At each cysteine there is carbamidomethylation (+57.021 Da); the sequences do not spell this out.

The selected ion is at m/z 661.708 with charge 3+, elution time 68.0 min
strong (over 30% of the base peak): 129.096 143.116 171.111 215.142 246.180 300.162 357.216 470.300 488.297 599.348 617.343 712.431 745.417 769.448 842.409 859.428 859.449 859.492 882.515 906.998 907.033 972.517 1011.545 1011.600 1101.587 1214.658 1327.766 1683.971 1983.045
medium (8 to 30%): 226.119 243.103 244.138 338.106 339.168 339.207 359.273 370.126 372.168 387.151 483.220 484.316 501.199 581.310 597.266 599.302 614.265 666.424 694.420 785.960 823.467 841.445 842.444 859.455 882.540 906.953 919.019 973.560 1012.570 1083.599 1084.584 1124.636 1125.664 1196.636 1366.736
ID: GIELDKLLELNQEELVK
Confidence: confident
Elemental formula: C88H151N21O30
Bond coverage: 11 of 16
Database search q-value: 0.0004
Residues the ladder does not order: G1-I2, L4-K6, E13-L15
Peak identities:
143.116 → a(2)
769.448 → b(7)
1683.971 → y(14)
972.517 → y(8)
906.998 → y(15)^2+
1101.587 → y(9)
470.300 → y(4)-18
617.343 → y(5)
745.417 → y(6)
859.449 → y(7)
171.111 → b(2)
599.348 → y(5)-18
1327.766 → y(11)
1214.658 → y(10)
246.180 → y(2)
842.409 → y(7)-17
387.151 → internal-QEE
919.019 → b(16)^2+
882.540 → b(8)
841.445 → y(7)-18
1366.736 → b(12)
1196.636 → y(10)-18
1124.636 → b(10)

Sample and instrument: Proteins were proteolysed with trypsin.